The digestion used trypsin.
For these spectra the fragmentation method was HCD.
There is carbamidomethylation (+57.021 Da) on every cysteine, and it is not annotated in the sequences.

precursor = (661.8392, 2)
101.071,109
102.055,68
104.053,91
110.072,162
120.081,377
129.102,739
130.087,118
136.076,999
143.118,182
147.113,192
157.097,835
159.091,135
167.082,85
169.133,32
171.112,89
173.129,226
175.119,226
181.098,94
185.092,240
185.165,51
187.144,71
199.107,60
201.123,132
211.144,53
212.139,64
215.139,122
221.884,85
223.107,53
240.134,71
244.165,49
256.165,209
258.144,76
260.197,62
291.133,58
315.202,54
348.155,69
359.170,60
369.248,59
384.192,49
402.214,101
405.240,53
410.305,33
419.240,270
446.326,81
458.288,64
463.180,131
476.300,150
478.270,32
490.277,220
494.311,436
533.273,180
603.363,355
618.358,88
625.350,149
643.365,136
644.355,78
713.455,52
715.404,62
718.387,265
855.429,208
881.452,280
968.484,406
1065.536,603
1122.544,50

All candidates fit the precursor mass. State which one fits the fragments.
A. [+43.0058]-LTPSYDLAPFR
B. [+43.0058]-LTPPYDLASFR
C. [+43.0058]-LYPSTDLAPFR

A: [+43.0058]-LTPSYDLAPFR. How many b and y ions match? 11 for A, 6 for B and 6 for C.

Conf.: very high
Fragment ions: 120.08 is imm F; 129.10 is a1; 136.08 is imm Y; 157.10 is b1; 167.08 is int PS-H2O; 171.11 is int TP-CO; 175.12 is y1; 181.10 is int TP-H2O; 185.09 is int PS; 199.11 is int TP; 240.13 is b2-H2O; 258.14 is b2; 348.16 is int PSY; 402.21 is y3-NH3; 419.24 is y3; 463.18 is int PSYD; 490.28 is y4; 533.27 is y9^2; 603.36 is y5; 718.39 is y6; 881.45 is y7; 968.48 is y8; 1065.54 is y9